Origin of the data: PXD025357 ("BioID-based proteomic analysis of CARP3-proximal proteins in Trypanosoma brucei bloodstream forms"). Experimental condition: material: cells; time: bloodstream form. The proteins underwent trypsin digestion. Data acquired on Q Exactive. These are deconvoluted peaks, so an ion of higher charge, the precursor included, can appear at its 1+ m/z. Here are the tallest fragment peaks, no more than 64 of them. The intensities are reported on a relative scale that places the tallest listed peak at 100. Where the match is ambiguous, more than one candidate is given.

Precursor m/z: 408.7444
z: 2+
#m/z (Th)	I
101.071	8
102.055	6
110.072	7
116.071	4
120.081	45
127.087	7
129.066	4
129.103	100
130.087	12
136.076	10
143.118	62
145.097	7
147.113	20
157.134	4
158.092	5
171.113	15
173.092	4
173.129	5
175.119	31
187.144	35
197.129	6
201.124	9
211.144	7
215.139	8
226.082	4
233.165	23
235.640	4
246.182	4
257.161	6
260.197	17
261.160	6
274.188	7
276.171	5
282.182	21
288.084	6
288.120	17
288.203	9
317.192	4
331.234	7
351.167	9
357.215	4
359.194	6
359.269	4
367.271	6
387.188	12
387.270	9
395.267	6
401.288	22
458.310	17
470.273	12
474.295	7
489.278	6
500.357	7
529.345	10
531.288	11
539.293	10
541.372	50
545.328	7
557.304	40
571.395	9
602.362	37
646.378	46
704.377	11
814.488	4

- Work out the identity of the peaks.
  129.103: y1-H2O, 130.087: y1-NH3, 143.118: a2, 147.113: y1, 171.113: b2, 260.197: y2, 288.120: internal TAD, 359.269: y3, 387.188: internal VTAD, 474.295: y4, 545.328: y5, 646.378: y6

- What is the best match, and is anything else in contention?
  AVTADVLK (0.99)

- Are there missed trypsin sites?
  There are none.

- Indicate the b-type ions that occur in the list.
  b2.